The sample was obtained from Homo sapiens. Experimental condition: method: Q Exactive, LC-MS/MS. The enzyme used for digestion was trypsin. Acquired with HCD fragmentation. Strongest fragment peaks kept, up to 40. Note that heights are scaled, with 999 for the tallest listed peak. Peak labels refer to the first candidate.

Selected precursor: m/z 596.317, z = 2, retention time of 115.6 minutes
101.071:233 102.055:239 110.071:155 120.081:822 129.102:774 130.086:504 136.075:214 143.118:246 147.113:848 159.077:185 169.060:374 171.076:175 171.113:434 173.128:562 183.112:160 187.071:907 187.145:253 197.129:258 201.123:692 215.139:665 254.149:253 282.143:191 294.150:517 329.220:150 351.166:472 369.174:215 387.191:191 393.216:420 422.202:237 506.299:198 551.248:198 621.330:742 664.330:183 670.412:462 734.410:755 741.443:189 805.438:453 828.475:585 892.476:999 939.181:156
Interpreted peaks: y1 +K = 147.113, y2 +M[Oxidation] = 294.150, y3 +V = 393.216, y4 +L = 506.299, y5 +D = 621.330, y6 +L = 734.410, y7 +A = 805.438, y8 +S = 892.476, b2 +EG = 187.071, b4 +LS = 387.191, y1-H2O = 129.102, y1-NH3 = 130.086, y3-CH4SO = 329.220, y6-CH4SO = 670.412, b2-H2O = 169.060, b3-H2O = 282.143, b4-H2O = 369.174, a1 = 102.055, a2 = 159.077, GL-CO internal = 143.118, GL internal = 171.113, LS-CO internal = 173.128, LS-H2O internal = 183.112, LS internal = 201.123
Proposed sequence: EGLSALDLVM[Oxidation]K 99%
Mods: oxidation on M10; Molecular formula: C51H90N12O18S; Calculated mass: 1190.6217 Da; Cleavages seen: 9 of 10; Species: Homo sapiens; Stretches of unproven order: E1-G2